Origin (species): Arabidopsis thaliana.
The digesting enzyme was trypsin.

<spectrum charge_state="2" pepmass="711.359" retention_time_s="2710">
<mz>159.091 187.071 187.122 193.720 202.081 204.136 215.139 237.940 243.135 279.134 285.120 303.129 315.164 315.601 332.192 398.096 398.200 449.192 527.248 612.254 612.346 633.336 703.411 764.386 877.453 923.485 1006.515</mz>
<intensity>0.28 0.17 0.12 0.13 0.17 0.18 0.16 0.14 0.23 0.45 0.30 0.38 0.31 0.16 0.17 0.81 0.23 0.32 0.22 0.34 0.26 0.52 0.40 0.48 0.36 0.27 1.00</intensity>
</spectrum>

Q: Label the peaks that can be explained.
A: y(2) +GK at 204.136, y(3) +Q at 332.192, y(6) +GLM at 633.336, y(7) +M at 764.386, y(8) +I at 877.453, y(9) +E at 1006.515, b(3) +SGG at 202.081, b(4) +T at 303.129, y(3)-NH3 at 315.164, b(4)-H2O at 285.120, b(5)-H2O at 398.200, b(6)-H2O at 527.248, TI internal at 215.139, IE internal at 243.135

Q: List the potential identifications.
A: SGGTIEIMGLMQGK (confidence 99%)

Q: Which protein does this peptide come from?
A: COP9 signalosome complex subunit 5a (CSN5A, Q8LAZ7), residues 75 to 88; the same sequence is also encoded elsewhere (other genes: 3).

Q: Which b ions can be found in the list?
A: b3 and b4.